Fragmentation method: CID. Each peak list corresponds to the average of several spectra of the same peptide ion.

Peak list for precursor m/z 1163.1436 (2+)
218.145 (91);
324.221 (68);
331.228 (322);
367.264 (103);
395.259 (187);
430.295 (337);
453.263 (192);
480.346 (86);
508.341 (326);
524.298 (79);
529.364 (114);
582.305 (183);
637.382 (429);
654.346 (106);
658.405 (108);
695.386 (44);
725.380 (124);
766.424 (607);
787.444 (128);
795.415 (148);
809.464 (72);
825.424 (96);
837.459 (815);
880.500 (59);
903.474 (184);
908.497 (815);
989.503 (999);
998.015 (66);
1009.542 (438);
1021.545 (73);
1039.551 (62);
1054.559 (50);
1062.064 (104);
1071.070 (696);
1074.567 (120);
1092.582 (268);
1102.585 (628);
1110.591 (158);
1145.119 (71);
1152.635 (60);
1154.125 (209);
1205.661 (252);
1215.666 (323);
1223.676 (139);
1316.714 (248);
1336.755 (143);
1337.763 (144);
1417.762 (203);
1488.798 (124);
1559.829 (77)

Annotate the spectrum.
218.15 [y2], 331.23 [y3], 430.30 [y4], 529.36 [y5], 658.41 [y6], 787.44 [y7], 989.50 [y9], 1102.59 [y10], 1215.67 [y11], 1316.71 [y12], 1417.76 [y13], 1488.80 [y14], 1559.83 [y15], 1071.07 [y20^2], 395.26 [b4], 508.34 [b5], 637.38 [b6], 766.42 [b7], 837.46 [b8], 908.50 [b9], 1009.54 [b10], 1110.59 [b11], 1223.68 [b12], 1336.76 [b13], 1062.06 [y20-H2O^2], 1092.58 [b11-H2O], 1205.66 [b12-H2O], 367.26 [a4], 480.35 [a5], 809.46 [a8], 880.50 [a9], 1154.13 [prec-H2O^2], 324.22 [int PIL], 453.26 [int PILE], 582.31 [int PILEE], 1337.76 [b13 iso1]

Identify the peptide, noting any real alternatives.
LAPILEEAATTLLSDEEVVIAK
Estimated confidence: secure
Also possible: none found

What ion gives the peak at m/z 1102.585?
Peak m/z 1102.585 -> y10: the last 10 residues (LSDEEVVIAK), charge 1+.

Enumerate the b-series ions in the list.
b4, b5, b6, b7, b8, b9, b10, b11, b12 and b13.

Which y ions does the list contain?
y2, y3, y4, y5, y6, y7, y9, y10, y11, y12, y13, y14, y15 and y20.